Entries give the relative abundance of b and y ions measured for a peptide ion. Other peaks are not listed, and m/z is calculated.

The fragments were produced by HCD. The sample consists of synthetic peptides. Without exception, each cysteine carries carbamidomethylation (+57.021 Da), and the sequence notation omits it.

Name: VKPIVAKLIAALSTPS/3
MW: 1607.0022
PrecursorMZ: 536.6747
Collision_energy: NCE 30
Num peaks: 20
106.05 5 y1
203.10 999 y2
228.17 148 b2
304.15 37 y3
425.30 12 b8++
438.31 15 b4
481.84 23 b9++
517.36 15 b10++
536.32 23 y11++
537.38 10 b5
552.88 77 b11++
608.41 18 b6
609.42 54 b12++
652.94 7 b13++
703.46 11 b14++
736.51 14 b7
849.59 12 b8
962.68 14 b9
1033.71 6 b10
1104.75 13 b11

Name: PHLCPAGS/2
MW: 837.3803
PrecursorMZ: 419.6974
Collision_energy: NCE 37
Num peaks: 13
106.05 430 y1
163.07 202 y2
234.11 13 y3
235.12 999 b2
254.62 69 b4++
303.15 13 b5++
331.16 53 y4
348.20 212 b3
371.17 3 y7++
508.23 551 b4
605.29 15 b5
676.32 10 b6
733.35 3 b7

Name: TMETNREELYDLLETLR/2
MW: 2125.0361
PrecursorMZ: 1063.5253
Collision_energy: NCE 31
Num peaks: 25
175.12 530 y1
233.10 97 b2
389.25 228 y3
518.29 111 y4
552.75 82 b9++
691.80 164 b11++
733.33 87 b6
744.46 999 y6
748.34 92 b12++
775.41 125 y12++
832.44 94 y13++
859.49 200 y7
882.96 509 y14++
947.48 83 y15++
991.41 155 b8
1013.00 66 y16++
1135.64 231 y9
1264.68 218 y10
1267.56 93 b10
1382.59 910 b11
1393.72 138 y11
1495.67 142 b12
1608.76 76 b13
1737.80 192 b14
1951.93 77 b16

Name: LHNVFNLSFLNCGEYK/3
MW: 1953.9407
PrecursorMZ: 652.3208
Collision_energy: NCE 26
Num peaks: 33
147.11 62 y1
251.15 108 b2
306.17 12 b5++
310.18 178 y2
328.64 20 y5++
363.19 152 b6++
365.19 56 b3
385.66 60 y6++
419.73 131 b7++
439.22 27 y3
442.20 130 y7++
463.25 152 b8++
464.26 145 b4
496.24 137 y4
515.74 148 y8++
536.78 38 b9++
559.25 43 y9++
593.32 12 b10++
611.33 131 b5
615.79 14 y10++
656.27 250 y5
725.37 639 b6
730.36 14 b12++
770.31 999 y6
838.46 273 b7
883.40 740 y7
925.49 217 b8
1030.47 590 y8
1072.56 175 b9
1117.50 400 y9
1185.64 32 b10
1230.58 24 y10
1299.68 12 b11

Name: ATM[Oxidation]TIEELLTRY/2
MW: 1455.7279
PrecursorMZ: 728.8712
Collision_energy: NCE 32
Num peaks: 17
173.09 57 b2
182.08 62 y1
320.13 49 b3
338.18 87 y2
421.18 113 b4
439.23 150 y3
534.26 21 b5
552.31 215 y4
642.83 12 y10++
663.30 15 b6
665.40 202 y5
792.34 20 b7
794.44 291 y6
923.48 999 y7
1036.57 358 y8
1137.61 465 y9
1284.65 53 y10

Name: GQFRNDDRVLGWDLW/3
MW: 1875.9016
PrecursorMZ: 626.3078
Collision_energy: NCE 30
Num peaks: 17
186.09 5 b2
205.10 255 y1
245.13 2 b4++
318.18 38 y2
433.21 1 y3
489.26 2 b4
495.23 12 b8++
544.77 11 b9++
601.31 24 b10++
603.30 1 b5
629.82 27 b11++
718.33 35 b6
722.86 41 b12++
780.37 999 b13++
833.35 18 b7
836.91 304 b14++
846.42 3 y13++